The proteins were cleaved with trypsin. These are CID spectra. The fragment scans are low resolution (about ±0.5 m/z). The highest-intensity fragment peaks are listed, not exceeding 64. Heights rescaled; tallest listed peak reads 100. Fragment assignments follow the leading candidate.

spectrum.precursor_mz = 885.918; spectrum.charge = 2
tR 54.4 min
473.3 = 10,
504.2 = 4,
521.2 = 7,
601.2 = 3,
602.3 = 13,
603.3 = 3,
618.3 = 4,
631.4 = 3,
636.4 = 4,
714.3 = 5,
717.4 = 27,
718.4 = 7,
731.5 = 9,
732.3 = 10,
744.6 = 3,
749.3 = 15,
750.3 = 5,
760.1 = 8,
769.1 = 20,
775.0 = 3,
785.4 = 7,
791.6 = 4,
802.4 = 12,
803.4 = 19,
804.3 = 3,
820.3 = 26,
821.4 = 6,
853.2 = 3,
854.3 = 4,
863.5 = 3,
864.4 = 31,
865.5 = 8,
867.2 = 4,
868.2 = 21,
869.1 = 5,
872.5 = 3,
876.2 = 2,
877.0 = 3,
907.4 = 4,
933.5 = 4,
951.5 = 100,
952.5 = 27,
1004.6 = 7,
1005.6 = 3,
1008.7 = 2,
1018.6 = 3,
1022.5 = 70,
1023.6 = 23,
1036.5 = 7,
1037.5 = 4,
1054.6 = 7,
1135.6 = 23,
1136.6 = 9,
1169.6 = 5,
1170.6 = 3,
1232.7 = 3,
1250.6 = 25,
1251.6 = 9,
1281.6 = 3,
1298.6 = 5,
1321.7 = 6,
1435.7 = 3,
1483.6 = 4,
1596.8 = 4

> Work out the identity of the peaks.
y4 at 473.3, b5-NH3 at 504.2, b5 at 521.2, y5 at 602.3, y5 M+1 at 603.3, b6-H2O at 618.3, b6 at 636.4, y6 at 717.4, b7-H2O at 731.5, b7-NH3 at 732.3, b7 at 749.3, b7 M+1 at 750.3, y14-H2O²⁺ at 760.1, y14²⁺ at 769.1, b8-H2O at 802.4, b8-NH3 at 803.4, b8-NH3 M+1 at 804.3, b8 at 820.3, b8 M+1 at 821.4, y7 at 864.4, y7 M+1 at 865.5, prec-H2O²⁺ at 877.0, b9 at 907.4, y8-H2O at 933.5, y8 at 951.5, y8 M+1 at 952.5, y9-H2O at 1004.6, y9 at 1022.5, y9 M+1 at 1023.6, b10-H2O at 1036.5, b10 at 1054.6, y10 at 1135.6, y10 M+1 at 1136.6, b11 at 1169.6, b11 M+1 at 1170.6, y11 at 1250.6, y11 M+1 at 1251.6, b12-NH3 at 1281.6, b12 at 1298.6, y12 at 1321.7, y13 at 1435.7, b14 at 1483.6, b15 at 1596.8

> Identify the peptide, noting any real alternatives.
  AYTNADLASFDEGQLR (99%)

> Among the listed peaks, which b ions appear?
b5, b6, b7, b8, b9, b10, b11, b12, b14 and b15.

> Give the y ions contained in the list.
y4, y5, y6, y7, y8, y9, y10, y11, y12, y13 and y14.